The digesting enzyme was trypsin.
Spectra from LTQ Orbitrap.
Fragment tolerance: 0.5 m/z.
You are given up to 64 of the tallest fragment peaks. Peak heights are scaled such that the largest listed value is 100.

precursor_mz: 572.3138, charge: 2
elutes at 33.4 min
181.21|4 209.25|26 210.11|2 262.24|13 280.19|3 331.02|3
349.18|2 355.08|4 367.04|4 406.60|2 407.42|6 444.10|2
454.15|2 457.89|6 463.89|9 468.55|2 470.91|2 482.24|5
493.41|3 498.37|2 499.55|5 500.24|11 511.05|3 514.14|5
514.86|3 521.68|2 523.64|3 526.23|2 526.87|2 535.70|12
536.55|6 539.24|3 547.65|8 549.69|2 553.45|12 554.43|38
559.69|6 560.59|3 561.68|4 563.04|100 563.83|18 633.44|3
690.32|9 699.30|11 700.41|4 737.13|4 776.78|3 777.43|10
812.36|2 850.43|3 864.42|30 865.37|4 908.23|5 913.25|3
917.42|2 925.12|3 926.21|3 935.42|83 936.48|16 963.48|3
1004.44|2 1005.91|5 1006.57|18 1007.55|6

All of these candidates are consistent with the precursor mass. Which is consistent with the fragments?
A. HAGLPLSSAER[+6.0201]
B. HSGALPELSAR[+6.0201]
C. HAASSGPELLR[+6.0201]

It's C: HAASSGPELLR[+6.0201].

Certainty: 99%
Peaks accounted for:
- 209.25: b2
- 262.24: b3-H2O
- 280.19: b3
- 349.18: b4-H2O
- 367.04: b4
- 407.42: y3
- 454.15: b5
- 563.04: prec-H2O 2+
- 633.44: y5
- 690.32: y6
- 777.43: y7
- 850.43: b9
- 864.42: y8
- 865.37: y8 iso1
- 917.42: y9-H2O
- 935.42: y9
- 936.48: y9 iso1
- 963.48: b10
- 1006.57: y10
- 1007.55: y10 iso1